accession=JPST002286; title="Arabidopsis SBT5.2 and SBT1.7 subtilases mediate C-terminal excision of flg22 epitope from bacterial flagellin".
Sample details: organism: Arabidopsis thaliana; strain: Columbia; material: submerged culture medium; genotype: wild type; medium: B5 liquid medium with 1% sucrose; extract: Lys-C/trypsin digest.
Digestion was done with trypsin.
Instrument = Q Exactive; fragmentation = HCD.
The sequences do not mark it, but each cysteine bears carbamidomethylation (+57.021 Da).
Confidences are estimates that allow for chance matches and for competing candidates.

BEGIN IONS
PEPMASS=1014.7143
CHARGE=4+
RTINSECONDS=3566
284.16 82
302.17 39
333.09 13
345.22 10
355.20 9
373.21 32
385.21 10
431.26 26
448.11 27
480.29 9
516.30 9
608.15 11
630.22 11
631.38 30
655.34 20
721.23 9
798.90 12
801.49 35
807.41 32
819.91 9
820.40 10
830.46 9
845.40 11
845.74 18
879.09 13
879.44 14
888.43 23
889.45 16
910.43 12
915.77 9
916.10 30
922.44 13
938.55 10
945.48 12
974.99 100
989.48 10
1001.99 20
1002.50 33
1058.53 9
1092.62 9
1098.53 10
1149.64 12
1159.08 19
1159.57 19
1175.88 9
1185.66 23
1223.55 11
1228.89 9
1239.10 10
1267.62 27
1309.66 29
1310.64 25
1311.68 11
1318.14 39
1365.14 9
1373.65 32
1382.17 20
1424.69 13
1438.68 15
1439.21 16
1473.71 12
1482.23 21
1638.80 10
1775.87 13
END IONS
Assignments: 431.26 is y5; 631.38 is y7 +SI; 801.49 is y9 +GI; 938.55 is y10 +H; 1092.62 is y12 +PG; 1149.64 is y13 +G; 1309.66 is y14 +C; 655.34 is y14^2; 1424.69 is y15 +D; 1638.80 is y17 +DV; 819.91 is y17^2; 1775.87 is y18 +H; 888.43 is y18^2; 1001.99 is y20^2 +NI; 1058.53 is y21^2 +I; 1159.08 is y23^2 +SN; 1239.10 is y24^2 +C; 1267.62 is y25^2 +G; 845.40 is y25^3; 1318.14 is y26^2 +T; 879.09 is y26^3; 1382.17 is y27^2 +Q; 1438.68 is y28^2 +I; 1482.23 is y29^2 +S; 302.17 is b3 +STL; 373.21 is b4 +A; 879.44 is y18-H2O^2; 1373.65 is y27-NH3^2; 1473.71 is y29-NH3^2; 284.16 is b3-H2O; 355.20 is b4-H2O; 345.22 is a4; 333.09 is int. CGD; 448.11 is int. CGDD; 820.40 is y17^2 isotope; 845.74 is y25^3 isotope; 1002.50 is y20^2 isotope
Top candidate: STLACGDDCISIQTGCSNINIHDVDCGPGHGISIGGLGK
Confidence in the match: 99%
Modifications: only the fixed ones
Precursor mass error: +1.0 ppm
Share of listed intensity explained: 63%
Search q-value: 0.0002
Neutral mass: 4054.828 Da